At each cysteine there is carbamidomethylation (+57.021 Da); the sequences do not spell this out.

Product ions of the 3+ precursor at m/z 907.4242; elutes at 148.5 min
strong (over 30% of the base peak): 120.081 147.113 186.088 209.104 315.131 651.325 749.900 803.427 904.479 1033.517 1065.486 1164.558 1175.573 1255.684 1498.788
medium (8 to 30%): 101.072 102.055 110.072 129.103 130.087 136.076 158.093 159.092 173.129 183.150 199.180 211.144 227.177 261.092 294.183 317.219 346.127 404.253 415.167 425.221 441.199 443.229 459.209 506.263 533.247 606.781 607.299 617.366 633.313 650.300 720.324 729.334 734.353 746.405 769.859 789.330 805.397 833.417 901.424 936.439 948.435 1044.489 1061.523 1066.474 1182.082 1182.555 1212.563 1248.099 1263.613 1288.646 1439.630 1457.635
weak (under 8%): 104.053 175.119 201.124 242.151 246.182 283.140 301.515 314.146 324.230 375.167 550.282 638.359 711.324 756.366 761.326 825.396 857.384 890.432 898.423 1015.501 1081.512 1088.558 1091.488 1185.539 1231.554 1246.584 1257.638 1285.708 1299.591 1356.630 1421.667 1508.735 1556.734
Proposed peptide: HAPPFTPGMEFSGTVMETGENVSAVK, firm
Elemental formula: C119H182N30O39S2
Monoisotopic mass: 2719.2622 Da
Precursor mass error: -4.2 ppm
Cleavages seen: 20 of 25
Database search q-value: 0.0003
Source protein: Enoyl reductase (ER) domain-containing protein (LOC424430, A0A8V0YAM4)
Species: Gallus gallus
Residues the ladder does not order: H1-A2, P3-F5, P7-G8, N21-V22
Ions assigned: immonium E = 102.055, immonium M = 104.053, immonium H = 110.072, immonium F = 120.081, y1-H2O = 129.103, y1-NH3 = 130.087, y1 = 147.113, int TV-CO = 173.129, int TV = 201.124, b2 = 209.104, y2 = 246.182, int ME = 261.092, y3 = 317.219, y4 = 404.253, int PGME = 415.167, int PPFT = 443.229, b10 2+ = 533.247, b5 = 550.282, b11 2+ = 606.781, y6 = 617.366, b6-H2O = 633.313, b12 2+ = 650.300, b6 = 651.325, b14-H2O 2+ = 720.324, b14 2+ = 729.334, y7 = 746.405, b15-H2O 2+ = 769.859, y8 = 803.427, b8 = 805.397, precursor-H2O 3+ = 901.424, y9 = 904.479, b9 = 936.439, y10-H2O = 1015.501, y10 = 1033.517, b10 = 1065.486, y11 = 1164.558, b11 = 1212.563, y12-NH3 = 1246.584, y24-NH3 2+ = 1248.099, y12 = 1263.613, b12 = 1299.591, b13 = 1356.630, b14-H2O = 1439.630, b14 = 1457.635, y15 = 1508.735, b15 = 1556.734

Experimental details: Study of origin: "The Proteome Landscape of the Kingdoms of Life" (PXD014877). Sample conditions: organism: Gallus gallus; fraction: high-pH fraction 7. Digestion: trypsin. Acquisition: HCD on Q Exactive.